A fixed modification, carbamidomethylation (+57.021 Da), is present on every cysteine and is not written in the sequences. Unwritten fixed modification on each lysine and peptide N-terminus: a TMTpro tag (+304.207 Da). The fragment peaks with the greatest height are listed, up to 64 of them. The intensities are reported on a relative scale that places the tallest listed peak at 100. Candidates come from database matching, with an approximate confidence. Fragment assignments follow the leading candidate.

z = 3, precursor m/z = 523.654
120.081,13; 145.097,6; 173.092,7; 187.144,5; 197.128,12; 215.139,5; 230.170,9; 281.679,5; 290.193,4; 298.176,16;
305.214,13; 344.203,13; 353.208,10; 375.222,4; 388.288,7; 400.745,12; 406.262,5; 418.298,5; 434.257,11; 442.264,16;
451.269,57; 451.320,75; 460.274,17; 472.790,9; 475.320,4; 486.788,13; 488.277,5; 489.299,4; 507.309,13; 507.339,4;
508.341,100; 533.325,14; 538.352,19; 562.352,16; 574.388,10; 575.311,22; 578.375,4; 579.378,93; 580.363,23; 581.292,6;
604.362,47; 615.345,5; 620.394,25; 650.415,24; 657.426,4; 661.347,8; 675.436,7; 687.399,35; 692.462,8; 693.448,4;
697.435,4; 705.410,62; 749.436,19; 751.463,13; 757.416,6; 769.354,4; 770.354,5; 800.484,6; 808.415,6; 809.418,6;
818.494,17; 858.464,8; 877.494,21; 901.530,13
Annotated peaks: y1 +K (451.320), y2 +G (508.341), y3 +A (579.378), y3(2+) (290.193), y4 +A (650.415), y5 +T (751.463), b1 +E (434.257), b2 +V (533.325), b3 +A (604.362), b4 +T (705.410), b5 +L (818.494), y3-17 (562.352), y3-17(2+) (281.679), b4-18 (687.399), b5-18 (800.484), b6-18 (901.530), a1 (406.262), int(AT-28) (145.097), int(AT) (173.092), int(TL-28) (187.144), int(TL-18) (197.128), int(TL) (215.139), whole tag (305.214)
Candidates:
#1 EVATLTAAGK (0.99)
PTMs: only the fixed ones; Formula: C57[13C]14H123N13[15N]4O21; Calculated monoisotopic mass: 1567.9431 Da; Matched intensity: 56%; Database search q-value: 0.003

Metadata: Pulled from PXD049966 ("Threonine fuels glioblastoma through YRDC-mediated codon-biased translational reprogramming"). Species sampled: Homo sapiens. Sample conditions: strain: GSC456; material: glioblastoma stem cells; health: glioblastoma; fraction: 04. Digestion of the proteins employed trypsin. Fragment spectra were generated by HCD and measured on Orbitrap Fusion Lumos.